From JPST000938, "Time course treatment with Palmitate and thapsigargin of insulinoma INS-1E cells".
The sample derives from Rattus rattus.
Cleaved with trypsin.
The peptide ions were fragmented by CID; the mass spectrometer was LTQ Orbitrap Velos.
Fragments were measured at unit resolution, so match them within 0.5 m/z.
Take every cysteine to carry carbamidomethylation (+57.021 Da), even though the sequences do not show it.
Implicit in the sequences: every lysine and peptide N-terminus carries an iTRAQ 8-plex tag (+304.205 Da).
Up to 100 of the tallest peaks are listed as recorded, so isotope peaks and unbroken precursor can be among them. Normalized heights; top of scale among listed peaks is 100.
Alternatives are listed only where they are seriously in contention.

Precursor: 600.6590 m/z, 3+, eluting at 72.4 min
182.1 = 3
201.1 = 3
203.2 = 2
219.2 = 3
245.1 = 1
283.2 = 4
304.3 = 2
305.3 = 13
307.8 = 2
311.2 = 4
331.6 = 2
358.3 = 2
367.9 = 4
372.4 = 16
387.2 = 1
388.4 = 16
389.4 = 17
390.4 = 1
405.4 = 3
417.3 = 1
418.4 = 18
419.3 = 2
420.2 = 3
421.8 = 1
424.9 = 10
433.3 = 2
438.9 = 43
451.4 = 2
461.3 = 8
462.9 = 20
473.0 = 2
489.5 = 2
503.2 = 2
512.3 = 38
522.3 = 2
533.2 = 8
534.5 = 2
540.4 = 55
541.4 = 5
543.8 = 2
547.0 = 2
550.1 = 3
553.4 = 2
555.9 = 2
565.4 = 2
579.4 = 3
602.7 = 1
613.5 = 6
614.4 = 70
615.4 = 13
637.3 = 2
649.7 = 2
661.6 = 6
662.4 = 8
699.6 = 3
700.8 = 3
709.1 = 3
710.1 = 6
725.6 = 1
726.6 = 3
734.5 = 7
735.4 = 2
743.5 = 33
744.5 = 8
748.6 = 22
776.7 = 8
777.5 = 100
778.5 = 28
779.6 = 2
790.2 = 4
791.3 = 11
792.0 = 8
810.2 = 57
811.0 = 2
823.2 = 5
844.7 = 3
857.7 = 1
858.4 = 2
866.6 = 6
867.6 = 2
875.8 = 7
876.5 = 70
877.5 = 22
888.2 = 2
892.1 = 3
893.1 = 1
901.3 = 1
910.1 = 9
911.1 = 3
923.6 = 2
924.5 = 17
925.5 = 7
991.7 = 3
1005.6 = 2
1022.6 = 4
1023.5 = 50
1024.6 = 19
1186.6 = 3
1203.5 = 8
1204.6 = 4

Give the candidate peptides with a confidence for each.
#1 DIEDVFYKY, 99%

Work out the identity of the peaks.
y3 777.5; y2 614.4; b5 876.5; b8^2 810.2; y5 or b6 1023.5; b5^2 438.9; y5^2 or b6^2 512.3; y3 iso1 778.5; b5 iso1 877.5; y4^2 462.9; b4^2 or y3^2 389.4; y4 924.5; y2 iso1 615.4; b3 662.4; y4 iso1 925.5; b1 420.2; y1 182.1; b7 1186.6